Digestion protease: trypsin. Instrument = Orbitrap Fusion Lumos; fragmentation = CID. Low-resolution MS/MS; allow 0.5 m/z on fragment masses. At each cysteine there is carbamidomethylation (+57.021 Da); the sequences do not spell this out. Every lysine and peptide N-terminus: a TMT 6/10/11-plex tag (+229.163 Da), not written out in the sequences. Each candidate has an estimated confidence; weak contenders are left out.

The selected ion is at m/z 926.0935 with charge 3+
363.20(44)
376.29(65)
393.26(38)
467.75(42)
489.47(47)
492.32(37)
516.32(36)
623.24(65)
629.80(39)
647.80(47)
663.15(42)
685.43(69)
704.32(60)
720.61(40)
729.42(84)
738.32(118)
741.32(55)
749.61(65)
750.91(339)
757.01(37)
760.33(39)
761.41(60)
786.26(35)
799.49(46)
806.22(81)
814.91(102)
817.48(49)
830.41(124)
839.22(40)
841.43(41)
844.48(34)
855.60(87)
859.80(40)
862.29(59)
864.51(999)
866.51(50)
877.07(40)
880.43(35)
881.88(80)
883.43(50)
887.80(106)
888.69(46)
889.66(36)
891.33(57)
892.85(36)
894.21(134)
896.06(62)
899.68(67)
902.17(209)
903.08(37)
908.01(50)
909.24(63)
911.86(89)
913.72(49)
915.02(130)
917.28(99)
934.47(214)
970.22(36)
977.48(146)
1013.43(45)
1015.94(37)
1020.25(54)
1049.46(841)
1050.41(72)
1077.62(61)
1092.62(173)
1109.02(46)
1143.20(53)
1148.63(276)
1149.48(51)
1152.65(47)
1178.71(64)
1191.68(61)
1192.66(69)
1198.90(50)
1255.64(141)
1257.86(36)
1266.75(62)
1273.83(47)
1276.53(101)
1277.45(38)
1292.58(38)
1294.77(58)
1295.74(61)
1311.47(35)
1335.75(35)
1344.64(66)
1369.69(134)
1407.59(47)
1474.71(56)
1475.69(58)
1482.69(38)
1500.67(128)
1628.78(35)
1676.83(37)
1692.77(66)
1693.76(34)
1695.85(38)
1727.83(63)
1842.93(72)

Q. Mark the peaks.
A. 363.20 is y3, 492.32 is y4, 623.24 is y5, 738.32 is y6, 934.47 is y8, 467.75 is y8(2+), 1049.46 is y9, 1148.63 is y10, 1276.53 is y11, 1407.59 is y12, 704.32 is y12(2+), 761.41 is y13(2+), 729.42 is b5, 830.41 is b6, 977.48 is b7, 1092.62 is b8, 1255.64 is b9, 1369.69 is b10, 1500.67 is b11, 750.91 is b11(2+), 1628.78 is b12, 814.91 is b12(2+), 1727.83 is b13, 864.51 is b13(2+), 1842.93 is b14, 1077.62 is b17(2+), 1482.69 is b11-18, 855.60 is b13-18(2+), 1050.41 is y9 isotope, 1149.48 is y10 isotope, 1277.45 is y11 isotope

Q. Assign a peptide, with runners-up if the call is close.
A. AGEELTFDYNMQVDPVDMESTR
Reliability: near certain

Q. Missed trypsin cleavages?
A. None were missed.

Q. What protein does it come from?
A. Histone-lysine N-methyltransferase SUV39H1 (SUV39H1, O43463), residues 357 to 378.

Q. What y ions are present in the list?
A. y3, y4, y5, y6, y8, y9, y10, y11, y12 and y13.